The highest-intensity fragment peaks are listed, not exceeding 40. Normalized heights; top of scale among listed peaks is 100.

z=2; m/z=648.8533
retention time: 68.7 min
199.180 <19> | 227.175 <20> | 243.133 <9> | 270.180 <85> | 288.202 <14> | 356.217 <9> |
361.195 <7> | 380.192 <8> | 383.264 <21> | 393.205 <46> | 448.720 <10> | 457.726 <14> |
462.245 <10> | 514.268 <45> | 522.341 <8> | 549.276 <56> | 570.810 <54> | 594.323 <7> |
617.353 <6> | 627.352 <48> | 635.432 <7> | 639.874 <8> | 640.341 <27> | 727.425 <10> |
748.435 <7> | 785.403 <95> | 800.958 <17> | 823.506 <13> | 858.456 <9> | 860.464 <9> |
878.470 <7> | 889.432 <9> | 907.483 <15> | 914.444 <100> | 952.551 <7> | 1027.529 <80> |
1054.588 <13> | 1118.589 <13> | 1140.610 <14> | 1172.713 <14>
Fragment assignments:
361.195 y2
462.245 y3
549.276 y4
785.403 y6
393.205 y6²⁺
914.444 y7
457.726 y7²⁺
1027.529 y8
514.268 y8²⁺
1140.610 y9
570.810 y9²⁺
270.180 b2
383.264 b3
748.435 b6
448.720 y7-H2O²⁺
640.341 prec-NH3²⁺
199.180 internal IL-CO
227.175 internal IL
243.133 internal LE
356.217 internal ILE
380.192 internal LEH
Assignment: (+43.01)-IILEHVSTWR
Conf.: 0.99
Other contenders: none
PTMs: carbamylation on the N-terminus; Calculated monoisotopic mass: 1295.6986 Da; Mass error: -5.1 ppm; Intensity explained: 76%; Bond coverage: 7 of 9; Protein: COMM domain-containing protein 9 (COMMD9, Q9P000); Residues: 101-110

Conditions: organism=Homo sapiens. Proteolytic enzyme: trypsin. How were the ions fragmented? By HCD.